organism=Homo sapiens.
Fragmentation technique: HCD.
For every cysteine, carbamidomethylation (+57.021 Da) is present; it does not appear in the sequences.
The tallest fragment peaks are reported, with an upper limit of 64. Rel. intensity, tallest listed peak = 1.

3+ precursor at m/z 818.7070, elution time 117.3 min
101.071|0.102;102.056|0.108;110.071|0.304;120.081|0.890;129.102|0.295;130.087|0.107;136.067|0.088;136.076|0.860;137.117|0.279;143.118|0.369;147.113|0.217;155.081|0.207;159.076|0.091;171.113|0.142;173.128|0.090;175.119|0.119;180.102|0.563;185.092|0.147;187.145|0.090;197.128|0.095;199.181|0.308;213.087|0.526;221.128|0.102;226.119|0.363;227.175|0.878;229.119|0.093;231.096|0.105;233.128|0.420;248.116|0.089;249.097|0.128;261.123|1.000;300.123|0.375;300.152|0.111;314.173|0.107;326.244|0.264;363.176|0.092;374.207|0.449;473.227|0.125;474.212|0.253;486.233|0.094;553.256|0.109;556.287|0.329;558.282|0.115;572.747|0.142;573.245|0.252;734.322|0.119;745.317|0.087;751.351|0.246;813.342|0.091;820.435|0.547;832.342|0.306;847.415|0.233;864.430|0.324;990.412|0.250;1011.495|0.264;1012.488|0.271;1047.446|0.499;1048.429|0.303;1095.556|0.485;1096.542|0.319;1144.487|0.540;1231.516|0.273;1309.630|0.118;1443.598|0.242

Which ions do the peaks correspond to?
a1 101.071, imm. E 102.056, imm. H 110.071, imm. F 120.081, imm. Y 136.076, b2-H2O 248.116, b2-NH3 249.097, b3 363.176, internal PYI 374.207, b4-H2O 473.227, b4-NH3 474.212, internal PQPY 486.233, y10 2+ 572.747, b6-NH3 734.322, y5 745.317, b6 751.351, y6 832.342, b7-NH3 847.415, b7 864.430, y8 990.412, b8 1011.495, y9 1047.446, y10 1144.487, y11 1231.516, y13 1443.598

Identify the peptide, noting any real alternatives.
QHPQPYIFPDSPGGTSYERYD
Assignment confidence: confident, 99%
Could also be: n/a

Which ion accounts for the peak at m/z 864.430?
At m/z 864.430: b7, corresponding to the first 7 residues (QHPQPYI), charge 1+.

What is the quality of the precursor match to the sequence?
m/z calculated: 818.7047. Resulting error: +2.8 ppm.

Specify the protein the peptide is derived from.
NADH dehydrogenase [ubiquinone] 1 beta subcomplex subunit 9 (NDUFB9, Q9Y6M9), residues 75 to 95.